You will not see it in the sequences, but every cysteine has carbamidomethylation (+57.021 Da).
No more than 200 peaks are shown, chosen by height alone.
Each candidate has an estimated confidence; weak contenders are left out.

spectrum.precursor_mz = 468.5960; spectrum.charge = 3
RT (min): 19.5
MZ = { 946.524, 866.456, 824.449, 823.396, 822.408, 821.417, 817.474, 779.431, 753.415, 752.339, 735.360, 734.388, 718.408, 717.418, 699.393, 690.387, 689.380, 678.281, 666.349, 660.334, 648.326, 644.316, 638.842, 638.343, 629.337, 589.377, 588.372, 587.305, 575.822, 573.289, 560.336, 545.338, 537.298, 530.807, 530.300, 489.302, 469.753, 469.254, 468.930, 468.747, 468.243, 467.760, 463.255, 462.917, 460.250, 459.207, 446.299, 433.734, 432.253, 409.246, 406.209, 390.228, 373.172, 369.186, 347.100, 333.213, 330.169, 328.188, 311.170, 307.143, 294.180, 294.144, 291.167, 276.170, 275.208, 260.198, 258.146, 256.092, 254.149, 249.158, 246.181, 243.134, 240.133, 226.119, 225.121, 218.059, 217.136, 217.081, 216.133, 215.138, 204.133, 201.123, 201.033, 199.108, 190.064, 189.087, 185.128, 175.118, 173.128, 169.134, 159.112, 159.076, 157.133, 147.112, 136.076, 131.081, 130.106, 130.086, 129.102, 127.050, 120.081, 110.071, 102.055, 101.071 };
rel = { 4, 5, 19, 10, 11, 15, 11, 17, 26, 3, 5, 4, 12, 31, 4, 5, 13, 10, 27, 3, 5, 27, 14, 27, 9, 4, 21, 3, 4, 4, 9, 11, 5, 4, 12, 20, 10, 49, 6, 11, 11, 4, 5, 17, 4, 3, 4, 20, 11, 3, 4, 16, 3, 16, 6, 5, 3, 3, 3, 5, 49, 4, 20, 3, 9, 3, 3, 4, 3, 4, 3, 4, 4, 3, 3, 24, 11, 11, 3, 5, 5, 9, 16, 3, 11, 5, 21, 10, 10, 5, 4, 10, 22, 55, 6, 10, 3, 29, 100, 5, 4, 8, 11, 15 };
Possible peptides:
1. KSELEKENISVK - 99%
Mods: none | Molecular formula: C60H106N16O22 | Calculated monoisotopic mass: 1402.7668 Da | Mass error: -0.4 ppm | Intensity explained: 30% | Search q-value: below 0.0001 | Order not shown by the fragments: none
Annotation: imm(E) at 102.055 | y1-H2O at 129.102 | y1-NH3 at 130.086 | y1-H2O M+1 at 130.106 | y1 at 147.112 | b2-NH3 at 199.108 | y4-NH3++ at 215.138 | b2 at 216.133 | y2 at 246.181 | y3 at 333.213 | y7++ at 409.246 | y4 at 446.299 | int SELE at 459.207 | p-NH3+++ at 462.917 | p-NH3+++ M+1 at 463.255 | y9++ at 530.300 | y9++ M+1 at 530.807 | y5 at 560.336 | b5 at 587.305 | b11++ at 629.337 | y11++ at 638.343 | y11++ M+1 at 638.842 | y6 at 689.380 | y6 M+1 at 690.387 | y7 at 817.474 | y8 at 946.524
Probably mixed in: GCEVVVSGK (2+, m/z 467.74): y2 at 204.133 | b2 at 218.059 | y3 at 291.167 | b3 at 347.100 | y5 at 489.302 | y6 at 588.372 | y7 at 717.418

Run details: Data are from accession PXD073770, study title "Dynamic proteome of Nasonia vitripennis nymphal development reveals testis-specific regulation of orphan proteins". The origin of the sample is Nasonia vitripennis. Cleavage enzyme: trypsin. MS used: Q Exactive HF.